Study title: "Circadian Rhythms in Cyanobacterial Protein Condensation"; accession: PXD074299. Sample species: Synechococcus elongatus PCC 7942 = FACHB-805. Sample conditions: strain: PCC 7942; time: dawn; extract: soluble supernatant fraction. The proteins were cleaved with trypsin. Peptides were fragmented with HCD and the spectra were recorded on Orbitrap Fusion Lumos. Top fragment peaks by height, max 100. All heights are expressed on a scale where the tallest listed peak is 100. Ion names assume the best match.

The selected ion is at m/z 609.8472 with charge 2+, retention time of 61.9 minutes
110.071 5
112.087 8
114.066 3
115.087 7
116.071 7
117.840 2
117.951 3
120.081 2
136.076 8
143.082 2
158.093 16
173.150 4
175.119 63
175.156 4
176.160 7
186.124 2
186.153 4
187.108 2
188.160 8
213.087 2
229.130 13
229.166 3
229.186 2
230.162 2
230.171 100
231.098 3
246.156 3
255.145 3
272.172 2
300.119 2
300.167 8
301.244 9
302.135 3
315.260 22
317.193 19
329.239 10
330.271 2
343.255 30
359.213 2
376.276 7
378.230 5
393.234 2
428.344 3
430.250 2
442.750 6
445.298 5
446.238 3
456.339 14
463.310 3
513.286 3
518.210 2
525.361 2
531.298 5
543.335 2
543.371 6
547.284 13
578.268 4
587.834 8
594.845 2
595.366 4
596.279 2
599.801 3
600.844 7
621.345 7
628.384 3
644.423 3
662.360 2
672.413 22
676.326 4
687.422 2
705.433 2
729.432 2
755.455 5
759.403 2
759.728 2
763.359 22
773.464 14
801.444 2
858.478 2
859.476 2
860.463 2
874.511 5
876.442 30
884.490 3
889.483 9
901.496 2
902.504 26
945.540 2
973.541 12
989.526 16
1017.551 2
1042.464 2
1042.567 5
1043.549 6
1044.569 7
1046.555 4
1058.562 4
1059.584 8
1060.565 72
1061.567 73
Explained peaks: 175.119 y1; 246.156 y2; 317.193 y3; 446.238 y4; 547.284 y5; 676.326 y6; 763.359 y7; 876.442 y8; 343.255 b1; 456.339 b2; 543.371 b3; 672.413 b4; 773.464 b5; 902.504 b6; 973.541 b7; 1044.569 b8; 158.093 y1-NH3; 229.130 y2-NH3; 300.167 y3-NH3; 525.361 b3-H2O; 755.455 b5-H2O; 884.490 b6-H2O; 315.260 a1; 428.344 a2; 644.423 a4; 874.511 a6; 945.540 a7; 600.844 prec-H2O(2+); 115.087 int AA-CO; 143.082 int AA; 213.087 int ET-H2O; 231.098 int ET; 302.135 int TEA; 112.087 imm(R-NH3); 230.171 cleaved tag
Proposed sequence: (+229.16)-LISETEAAR, 99%
Chemical formula: C49[13C]4H92N13[15N]O18 | Explained intensity: 56% | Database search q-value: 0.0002 | From protein: Phosphate ABC transporter permease (Synpcc7942_2135, Q31LA4) | Position in protein: 210-218